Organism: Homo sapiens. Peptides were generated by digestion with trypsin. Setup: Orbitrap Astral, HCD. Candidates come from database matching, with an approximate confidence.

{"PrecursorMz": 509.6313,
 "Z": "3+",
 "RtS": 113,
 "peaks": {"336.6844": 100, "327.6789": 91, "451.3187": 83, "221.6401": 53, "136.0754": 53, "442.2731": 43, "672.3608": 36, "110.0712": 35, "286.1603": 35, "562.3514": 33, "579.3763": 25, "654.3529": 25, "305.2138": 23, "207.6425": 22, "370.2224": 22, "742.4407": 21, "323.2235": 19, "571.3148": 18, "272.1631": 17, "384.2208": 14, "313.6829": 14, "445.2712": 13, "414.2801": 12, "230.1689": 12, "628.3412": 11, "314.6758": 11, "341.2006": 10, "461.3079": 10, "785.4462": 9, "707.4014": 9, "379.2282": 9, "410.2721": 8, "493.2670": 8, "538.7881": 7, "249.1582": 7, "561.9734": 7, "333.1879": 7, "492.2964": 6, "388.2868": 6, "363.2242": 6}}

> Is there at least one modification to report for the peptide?
The answer is yes: a TMTpro tag on the N-terminus and a TMTpro tag on K7.

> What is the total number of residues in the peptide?
7 residues.

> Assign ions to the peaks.
451.3187 y1+ | 579.3763 y2+ | 742.4407 y3+ | 442.2731 b1+ | 221.6401 b1++ | 571.3148 b2+ | 286.1603 b2++ | 672.3608 b3+ | 336.6844 b3++ | 785.4462 b4+ | 538.7881 b6++ | 562.3514 y2-NH3+ | 654.3529 b3-H2O+ | 327.6789 b3-H2O++ | 384.2208 b4-H2O++ | 414.2801 a1+ | 110.0712 imm(H) | 136.0754 imm(Y) | 305.2138 intact tag

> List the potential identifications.
[+304.2071]-HETLYQK[+304.2071] (confident)

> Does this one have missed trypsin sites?
Missed sites: 0.

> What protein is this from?
Fructose-bisphosphate aldolase C (ALDOC, P09972), residues 81 to 87; the same sequence is also encoded elsewhere (other genes: 2).

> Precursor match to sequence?
The theoretical m/z is 509.6323, which gives an error of -1.9 ppm.

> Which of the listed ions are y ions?
y1, y2 and y3.